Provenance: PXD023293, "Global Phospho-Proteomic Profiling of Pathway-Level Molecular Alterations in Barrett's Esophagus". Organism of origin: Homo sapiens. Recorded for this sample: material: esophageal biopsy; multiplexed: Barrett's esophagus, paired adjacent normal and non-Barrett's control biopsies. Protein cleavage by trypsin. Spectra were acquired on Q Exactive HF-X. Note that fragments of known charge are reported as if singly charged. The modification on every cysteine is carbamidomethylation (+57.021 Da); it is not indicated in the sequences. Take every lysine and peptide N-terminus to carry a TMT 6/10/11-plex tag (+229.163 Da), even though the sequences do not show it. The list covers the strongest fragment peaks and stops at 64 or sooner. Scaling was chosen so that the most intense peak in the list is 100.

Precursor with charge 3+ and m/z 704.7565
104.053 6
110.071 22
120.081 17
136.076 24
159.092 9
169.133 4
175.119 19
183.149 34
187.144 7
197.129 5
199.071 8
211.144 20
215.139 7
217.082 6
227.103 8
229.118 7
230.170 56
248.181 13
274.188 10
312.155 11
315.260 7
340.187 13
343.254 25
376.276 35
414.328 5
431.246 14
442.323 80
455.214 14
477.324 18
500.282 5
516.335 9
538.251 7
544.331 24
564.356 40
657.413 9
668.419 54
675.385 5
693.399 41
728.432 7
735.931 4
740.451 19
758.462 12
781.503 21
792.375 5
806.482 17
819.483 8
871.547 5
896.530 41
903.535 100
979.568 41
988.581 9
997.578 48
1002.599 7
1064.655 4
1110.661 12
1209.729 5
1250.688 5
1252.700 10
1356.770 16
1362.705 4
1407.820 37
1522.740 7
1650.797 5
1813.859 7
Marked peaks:
- y6, 903.54
- b2, 442.32
- whole tag, 230.17
- b4, 668.42
- b7, 997.58
- b7-H2O, 979.57
- b6, 896.53
- y4, 693.40
- y3, 564.36
- y1, 376.28
- internal-PL-CO, 183.15
- b1, 343.25
- b5, 781.50
- internal-PL, 211.14
- y2, 477.32
- y5, 806.48
- internal-PELD, 455.21
- internal-PEL, 340.19
- b8, 1110.66
- internal-PE, 227.10
- internal-DT-H2O, 199.07
- internal-TI, 215.14
- y7, 1002.60
- internal-LD, 229.12
- a1, 315.26
- internal-TI-CO, 187.14
- internal-DT, 217.08
- y4-H2O, 675.39
- a2, 414.33
- internal-VP, 197.13
- b9, 1209.73
- internal-VP-CO, 169.13
First choice: LVPELDTIVPLESTK - 0.99
Monoisotopic mass: 2111.2495 Da
Precursor error: -0.9 ppm
Share of listed intensity explained: 69%
Measured neutral mass: 2111.248 Da
Order taken from the database: P3-E4